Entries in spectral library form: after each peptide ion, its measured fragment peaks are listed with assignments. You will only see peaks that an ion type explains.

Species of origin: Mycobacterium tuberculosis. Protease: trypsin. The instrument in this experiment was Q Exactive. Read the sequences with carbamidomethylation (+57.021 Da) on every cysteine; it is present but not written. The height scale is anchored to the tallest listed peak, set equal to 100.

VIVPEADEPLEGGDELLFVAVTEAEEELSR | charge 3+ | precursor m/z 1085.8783
175.118/51 (y1)
185.164/31 (a2)
213.160/89 (b2)
219.151/12 (FV-CO internal)
227.103/14 (PE internal)
230.079/11 (GGD internal)
245.075/13 (DE internal)
247.144/18 (FV internal)
262.151/27 (y2)
298.142/13 (PEA internal)
312.229/35 (b3)
359.121/23 (EGGD internal)
375.236/21 (y3)
504.283/21 (y4)
542.210/22 (PEADE internal)
633.317/26 (y5)
762.350/14 (y6)
833.404/54 (y7)
853.431/32 (b8)
962.448/48 (y8)
1063.484/100 (y9)
1162.553/72 (y10)
1192.610/18 (b11)
1193.583/17 (y22-NH3++)
1332.648/37 (y12)
1550.711/28 (b15)
Assignment confidence: 99%